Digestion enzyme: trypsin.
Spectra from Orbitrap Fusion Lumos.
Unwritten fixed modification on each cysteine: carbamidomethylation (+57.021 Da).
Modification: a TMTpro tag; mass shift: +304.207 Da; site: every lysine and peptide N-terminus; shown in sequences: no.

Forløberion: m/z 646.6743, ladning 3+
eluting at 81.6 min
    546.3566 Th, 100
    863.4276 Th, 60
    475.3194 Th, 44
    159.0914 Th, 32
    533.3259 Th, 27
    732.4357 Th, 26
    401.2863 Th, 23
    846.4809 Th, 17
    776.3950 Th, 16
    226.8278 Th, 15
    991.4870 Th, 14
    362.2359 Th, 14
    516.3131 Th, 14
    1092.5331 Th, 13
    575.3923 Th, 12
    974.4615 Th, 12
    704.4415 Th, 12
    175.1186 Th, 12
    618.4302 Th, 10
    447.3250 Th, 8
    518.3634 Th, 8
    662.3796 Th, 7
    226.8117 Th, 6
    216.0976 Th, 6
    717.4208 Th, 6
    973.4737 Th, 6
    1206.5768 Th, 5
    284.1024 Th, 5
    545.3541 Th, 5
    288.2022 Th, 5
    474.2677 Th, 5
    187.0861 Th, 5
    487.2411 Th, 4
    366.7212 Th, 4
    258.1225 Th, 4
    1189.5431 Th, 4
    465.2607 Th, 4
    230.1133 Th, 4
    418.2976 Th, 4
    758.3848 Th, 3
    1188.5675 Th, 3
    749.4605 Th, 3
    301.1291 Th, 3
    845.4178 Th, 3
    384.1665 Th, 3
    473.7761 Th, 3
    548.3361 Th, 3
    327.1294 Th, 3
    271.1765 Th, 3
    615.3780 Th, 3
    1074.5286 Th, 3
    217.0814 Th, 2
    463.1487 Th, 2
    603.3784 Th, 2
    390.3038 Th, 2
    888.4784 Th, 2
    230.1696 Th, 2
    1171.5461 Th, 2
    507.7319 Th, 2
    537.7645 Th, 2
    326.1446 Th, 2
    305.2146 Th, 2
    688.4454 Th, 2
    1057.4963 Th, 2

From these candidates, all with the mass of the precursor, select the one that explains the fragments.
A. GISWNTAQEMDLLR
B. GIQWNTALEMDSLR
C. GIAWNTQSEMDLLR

C fits best. Matched b and y fragment ions: 7 for A, 6 for B and 14 for C.

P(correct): 99%
Peak identities:
m/z 175.1186: y1
m/z 288.2022: y2
m/z 401.2863: y3
m/z 516.3131: y4
m/z 776.3950: y6
m/z 863.4276: y7
m/z 991.4870: y8
m/z 1092.5331: y9
m/z 1206.5768: y10
m/z 362.2359: b1
m/z 475.3194: b2
m/z 546.3566: b3
m/z 732.4357: b4
m/z 846.4809: b5
m/z 271.1765: y2-NH3
m/z 758.3848: y6-H2O
m/z 845.4178: y7-H2O
m/z 973.4737: y8-H2O
m/z 974.4615: y8-NH3
m/z 487.2411: y8-H2O++
m/z 1074.5286: y9-H2O
m/z 537.7645: y9-H2O++
m/z 1188.5675: y10-H2O
m/z 1189.5431: y10-NH3
m/z 447.3250: a2
m/z 518.3634: a3
m/z 704.4415: a4
m/z 216.0976: int. NT
m/z 217.0814: int. SE
m/z 230.1133: int. TQ
m/z 258.1225: int. AW
m/z 301.1291: int. WN
m/z 463.1487: int. SEMD
m/z 159.0914: immonium W
m/z 305.2146: whole tag